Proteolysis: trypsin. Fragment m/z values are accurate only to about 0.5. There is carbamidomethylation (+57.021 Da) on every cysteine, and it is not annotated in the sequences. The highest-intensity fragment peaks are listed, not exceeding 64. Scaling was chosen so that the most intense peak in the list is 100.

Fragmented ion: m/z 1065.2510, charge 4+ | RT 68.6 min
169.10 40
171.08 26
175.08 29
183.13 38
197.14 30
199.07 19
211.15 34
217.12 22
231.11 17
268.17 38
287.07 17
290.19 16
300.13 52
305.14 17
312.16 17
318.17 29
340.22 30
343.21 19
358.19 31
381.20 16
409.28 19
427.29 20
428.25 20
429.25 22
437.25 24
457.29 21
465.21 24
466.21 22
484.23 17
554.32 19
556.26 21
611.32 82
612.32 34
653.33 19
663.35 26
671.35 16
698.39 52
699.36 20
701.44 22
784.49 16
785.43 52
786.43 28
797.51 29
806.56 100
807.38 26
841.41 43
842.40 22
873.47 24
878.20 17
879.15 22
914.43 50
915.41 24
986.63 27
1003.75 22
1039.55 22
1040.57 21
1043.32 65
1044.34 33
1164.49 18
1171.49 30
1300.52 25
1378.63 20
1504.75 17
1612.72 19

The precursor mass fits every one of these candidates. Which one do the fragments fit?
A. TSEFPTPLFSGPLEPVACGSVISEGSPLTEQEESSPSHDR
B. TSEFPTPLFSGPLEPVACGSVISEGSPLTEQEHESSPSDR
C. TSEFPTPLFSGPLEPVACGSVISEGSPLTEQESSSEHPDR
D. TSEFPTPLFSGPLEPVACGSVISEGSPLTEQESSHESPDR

The answer is A, TSEFPTPLFSGPLEPVACGSVISEGSPLTEQEESSPSHDR. Matched b and y fragment ions: 22 for A, 18 for B, 19 for C and 18 for D.

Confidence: 0.99
Explained peaks:
  171.08 b2-H2O
  175.08 y1
  290.19 y2
  300.13 b3-H2O
  318.17 b3
  409.28 y3-H2O
  427.29 y3
  437.25 a4 or b8^2
  465.21 b4
  554.32 b10^2
  611.32 y5
  612.32 y5 13C
  663.35 b6
  698.39 y6
  699.36 y6 13C
  701.44 y12^2
  785.43 y7
  786.43 y7 13C
  806.56 y14^2
  873.47 b8
  914.43 y8
  915.41 y8 13C
  986.63 y18^2
  1043.32 y9 or y19^2
  1164.49 y22^2 or b11
  1171.49 y10
  1300.52 y11
  1378.63 y26^2